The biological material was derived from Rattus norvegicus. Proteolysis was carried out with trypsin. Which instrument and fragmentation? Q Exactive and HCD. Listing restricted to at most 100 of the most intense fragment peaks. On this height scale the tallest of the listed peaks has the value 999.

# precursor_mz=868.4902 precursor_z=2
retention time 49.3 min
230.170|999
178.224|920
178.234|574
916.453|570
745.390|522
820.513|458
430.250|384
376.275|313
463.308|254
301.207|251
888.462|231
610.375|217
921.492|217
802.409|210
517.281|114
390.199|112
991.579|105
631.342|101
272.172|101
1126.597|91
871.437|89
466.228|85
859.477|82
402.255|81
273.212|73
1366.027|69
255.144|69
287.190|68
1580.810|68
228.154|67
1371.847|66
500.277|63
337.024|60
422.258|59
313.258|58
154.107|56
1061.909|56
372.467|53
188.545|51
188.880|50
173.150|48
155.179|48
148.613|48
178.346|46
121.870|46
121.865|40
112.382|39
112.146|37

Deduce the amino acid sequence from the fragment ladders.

The precursor has m/z 868.4902 and charge 2+, which gives a neutral mass of 1734.966 Da.

Series: y; read from: C-terminus; start: water plus a proton (19.018):
y1 376.275: +357.257 = K(+229.16)
y2 463.308: +87.033 = S
y3 610.375: +147.067 = F
y5 820.513: +210.138 = a mass that would fit L/I + P
y7 991.579: +171.066 = a mass that would fit G + N
Interval from the last y ion to the full peptide (MH+): 744.39 = unidentified residues

b ladder, starting at 1.007 for a proton, read from the N-terminus:
b1 301.207: +300.200 = A with the terminal +229.16
b2 430.250: +129.043 = E
b3 517.281: +87.031 = S
b5 745.390: +228.109 = a mass that would fit D + L/I, or E + V, or M + P
b6 802.409: +57.019 = G
b7 916.453: +114.044 = N
b9 1126.597: +210.144 = a mass that would fit L/I + P
Mass difference, last b ion to MH+ minus H2O: 591.37 = unidentified residues

What the steps support is [TMT6plex]-AES[228.109]GN[210.144]FSK[TMT6plex]; they leave the rest open.

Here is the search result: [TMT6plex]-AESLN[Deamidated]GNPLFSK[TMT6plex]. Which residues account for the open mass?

228.109: LN[Deamidated], 228.111 by calculation
210.144: PL, 210.137 by calculation
The peptide's calculated mass is 1734.956 Da.

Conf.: 0.85
Labelled peaks: 230.170: intact tag, 273.212: a(1), 301.207: b(1), 376.275: y(1), 402.255: a(2), 430.250: b(2), 463.308: y(2), 517.281: b(3), 610.375: y(3), 745.390: b(5), 802.409: b(6), 820.513: y(5), 859.477: precursor-H2O 2+, 888.462: a(7), 916.453: b(7), 991.579: y(7), 1126.597: b(9)